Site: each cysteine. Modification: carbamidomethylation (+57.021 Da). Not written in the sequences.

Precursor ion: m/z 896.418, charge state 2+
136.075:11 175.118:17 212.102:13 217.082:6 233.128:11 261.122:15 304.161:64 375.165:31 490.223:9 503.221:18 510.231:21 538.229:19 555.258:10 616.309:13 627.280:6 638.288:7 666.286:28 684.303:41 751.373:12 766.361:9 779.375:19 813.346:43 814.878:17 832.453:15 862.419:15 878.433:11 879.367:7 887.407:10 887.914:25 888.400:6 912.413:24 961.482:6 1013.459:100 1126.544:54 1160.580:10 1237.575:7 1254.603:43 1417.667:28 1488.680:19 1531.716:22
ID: YPNYQITVEGHADER - very strong, 99%
Formula: C78H114N22O27
Calculated mass: 1790.8224 Da
Intensity explained: 89%
Bond coverage: 13 of 14
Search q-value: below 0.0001
Measured neutral mass: 1790.821 Da
Residues whose order the peaks leave open: A12-D13
Ion assignments: Y immonium = 136.08, y1+ = 175.12, internal PN = 212.10, a2+ = 233.13, b2+ = 261.12, y2+ = 304.16, b3+ = 375.17, y4+ = 490.22, internal PNYQ = 503.22, a4+ = 510.23, b4+ = 538.23, y10-NH3++ = 555.26, internal PNYQI = 616.31, y5+ = 627.28, a5+ = 638.29, b5+ = 666.29, y6+ = 684.30, a6+ = 751.37, y13++ = 766.36, b6+ = 779.38, y7+ = 813.35, y14++ = 814.88, parent-H2O++ = 887.41, y8+ = 912.41, b8-H2O+ = 961.48, y9+ = 1013.46, y10+ = 1126.54, y11-NH3+ = 1237.58, y11+ = 1254.60, y12+ = 1417.67, b13+ = 1488.68, y13+ = 1531.72

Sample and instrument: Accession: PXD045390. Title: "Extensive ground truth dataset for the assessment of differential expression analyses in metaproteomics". The digestion used trypsin. Instrument: Orbitrap Exploris 480, HCD.